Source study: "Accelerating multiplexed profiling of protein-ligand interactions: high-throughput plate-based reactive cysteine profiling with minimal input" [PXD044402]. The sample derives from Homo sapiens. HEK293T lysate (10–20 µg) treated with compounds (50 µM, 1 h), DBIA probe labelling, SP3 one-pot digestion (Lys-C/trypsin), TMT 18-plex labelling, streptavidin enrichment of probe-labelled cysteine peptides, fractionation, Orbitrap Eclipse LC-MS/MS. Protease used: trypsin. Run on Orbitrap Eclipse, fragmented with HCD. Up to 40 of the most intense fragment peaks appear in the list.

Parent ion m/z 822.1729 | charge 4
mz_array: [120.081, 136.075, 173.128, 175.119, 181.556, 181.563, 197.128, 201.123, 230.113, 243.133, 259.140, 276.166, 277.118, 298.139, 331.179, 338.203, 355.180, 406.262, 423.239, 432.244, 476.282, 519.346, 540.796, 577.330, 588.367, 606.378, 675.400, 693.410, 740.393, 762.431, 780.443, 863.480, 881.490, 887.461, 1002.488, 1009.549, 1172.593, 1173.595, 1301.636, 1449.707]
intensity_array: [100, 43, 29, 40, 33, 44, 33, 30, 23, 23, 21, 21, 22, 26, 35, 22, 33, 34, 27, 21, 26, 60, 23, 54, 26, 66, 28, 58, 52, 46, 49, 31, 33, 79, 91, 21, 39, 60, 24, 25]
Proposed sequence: (tmtpro)-TLSSSTQASLEIDSLFEGIDFYTSITR
Probability correct: 99%
Mods: a TMTpro tag on the N-terminus
Chemical formula: C139[13C]7H230N32[15N]2O51
Share of listed intensity explained: 75%
Backbone bonds with an ion: 16 of 26
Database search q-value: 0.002
Source protein: Heat shock 70 kDa protein 1A (HSPA1A, P0DMV8)
Residues: 273-299
Taxon: Homo sapiens
Order not shown by the fragments: A8-F16, G18-I19, S24-I25
Ions assigned: y1 175.119 | y2 276.166 | y4 476.282 | y5 577.330 | y6 740.393 | y7 887.461 | y8 1002.488 | y10 1172.593 | y11 1301.636 | b1 406.262 | b2 519.346 | b3 606.378 | b4 693.410 | b5 780.443 | b6 881.490 | b7 1009.549 | y2-17 259.140 | b3-18 588.367 | b4-18 675.400 | b5-18 762.431 | b6-18 863.480 | internal-LS-28 173.128 | internal-LS 201.123 | internal-TQ 230.113 | internal-LE 243.133 | internal-FE 277.118 | F immonium 120.081 | Y immonium 136.075